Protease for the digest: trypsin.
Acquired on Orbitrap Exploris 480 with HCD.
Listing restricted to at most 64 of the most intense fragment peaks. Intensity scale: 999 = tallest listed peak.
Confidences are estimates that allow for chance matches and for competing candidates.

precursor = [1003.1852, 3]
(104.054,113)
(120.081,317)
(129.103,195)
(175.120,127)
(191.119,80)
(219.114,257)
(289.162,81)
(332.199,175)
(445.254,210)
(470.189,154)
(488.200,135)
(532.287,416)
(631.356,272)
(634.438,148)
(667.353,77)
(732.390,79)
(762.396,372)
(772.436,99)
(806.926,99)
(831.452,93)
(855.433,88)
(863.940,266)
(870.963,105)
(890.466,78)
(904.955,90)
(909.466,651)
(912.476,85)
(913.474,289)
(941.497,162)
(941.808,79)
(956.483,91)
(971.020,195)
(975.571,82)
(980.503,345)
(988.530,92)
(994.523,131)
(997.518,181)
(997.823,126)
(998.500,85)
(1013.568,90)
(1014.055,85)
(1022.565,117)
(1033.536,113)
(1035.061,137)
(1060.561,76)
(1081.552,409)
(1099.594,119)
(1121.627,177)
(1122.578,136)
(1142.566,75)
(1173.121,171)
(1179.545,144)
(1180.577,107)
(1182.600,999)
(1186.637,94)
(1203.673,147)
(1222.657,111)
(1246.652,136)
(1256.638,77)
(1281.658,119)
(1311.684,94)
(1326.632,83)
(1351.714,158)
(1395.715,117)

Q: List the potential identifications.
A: AEGTEPPKVIVTEFNNVTTAFMVSGVNR
Posterior probability: 99%

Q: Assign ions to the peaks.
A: 104.05 = immonium M | 120.08 = immonium F | 175.12 = y1 | 191.12 = internal AF-CO | 219.11 = internal AF | 289.16 = y2 | 445.25 = y4 | 470.19 = b5-H2O | 488.20 = b5 | 532.29 = y5 | 631.36 = y6 | 667.35 = b13-H2O++ | 762.40 = y7 | 806.93 = b15++ | 855.43 = b16-NH3++ | 863.94 = b16++ | 904.96 = b17-NH3++ | 909.47 = b9 | 913.47 = b17++ | 980.50 = y9 | 997.52 = parent-NH3+++ | 1022.57 = b10 | 1081.55 = y10 | 1121.63 = b11 | 1180.58 = b22-NH3++ | 1182.60 = y11 | 1222.66 = b12 | 1281.66 = y12 | 1351.71 = b13 | 1395.72 = y13

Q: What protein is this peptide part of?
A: Chemotaxis protein CheV (cheV-1, Q72G07, Nitratidesulfovibrio vulgaris), residues 90 to 117.

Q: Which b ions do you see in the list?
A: b5, b9, b10, b11, b12, b13, b15, b16 and b17.

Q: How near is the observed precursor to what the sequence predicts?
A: Using the theoretical m/z of 1003.1780, one obtains an error of +7.2 ppm.

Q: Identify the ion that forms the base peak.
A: The peak at m/z 1182.600 comes from y11, that is, the last 11 residues (TTAFMVSGVNR), charge 1+.